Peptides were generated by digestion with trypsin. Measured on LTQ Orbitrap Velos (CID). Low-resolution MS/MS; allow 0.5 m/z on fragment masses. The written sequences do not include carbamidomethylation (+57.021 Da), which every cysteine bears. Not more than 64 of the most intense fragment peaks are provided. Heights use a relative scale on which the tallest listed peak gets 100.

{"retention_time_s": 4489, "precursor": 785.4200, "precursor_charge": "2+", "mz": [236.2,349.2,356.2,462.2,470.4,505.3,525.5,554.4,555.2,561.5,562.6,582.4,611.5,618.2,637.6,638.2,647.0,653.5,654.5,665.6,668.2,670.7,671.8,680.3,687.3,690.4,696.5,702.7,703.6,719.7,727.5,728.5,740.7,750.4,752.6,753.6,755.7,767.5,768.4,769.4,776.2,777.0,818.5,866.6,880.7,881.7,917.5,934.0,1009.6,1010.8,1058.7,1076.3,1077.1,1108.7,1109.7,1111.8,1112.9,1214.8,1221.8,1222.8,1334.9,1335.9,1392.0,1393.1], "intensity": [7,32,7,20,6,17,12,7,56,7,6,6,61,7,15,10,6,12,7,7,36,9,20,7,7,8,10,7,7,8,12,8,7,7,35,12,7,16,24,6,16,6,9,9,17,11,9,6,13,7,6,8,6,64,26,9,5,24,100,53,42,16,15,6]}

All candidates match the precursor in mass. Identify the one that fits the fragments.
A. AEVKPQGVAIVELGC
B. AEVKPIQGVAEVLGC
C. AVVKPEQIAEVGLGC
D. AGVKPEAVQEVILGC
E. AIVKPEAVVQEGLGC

Answer: D (AGVKPEAVQEVILGC). Series b and y, matched ions: 14 for A, 12 for B, 12 for C, 24 for D and 10 for E.

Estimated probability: 99%
Assignments: 1221.8 b12 | 1108.7 b11 | 611.5 b12^2+ | 555.2 b11^2+ | 1222.8 b12 13C | 1334.9 b13 | 668.2 b13^2+ | 752.6 b8 | 349.2 y3 | 1109.7 b11 13C | 1214.8 y11 | 671.8 y12^2+ | 462.2 y4 | 505.3 b10^2+ | 880.7 b9 | 1335.9 b13 13C | 1392.0 b14 | 1009.6 b10 | 653.5 b7 | 753.6 b8 13C | 881.7 b9 13C | 696.5 b14^2+ | 917.5 y8 | 818.5 y7 | 690.4 y6 | 561.5 y5 | 236.2 y2 | 356.2 b4 | 554.4 a6 | 1393.1 b14 13C | 582.4 b6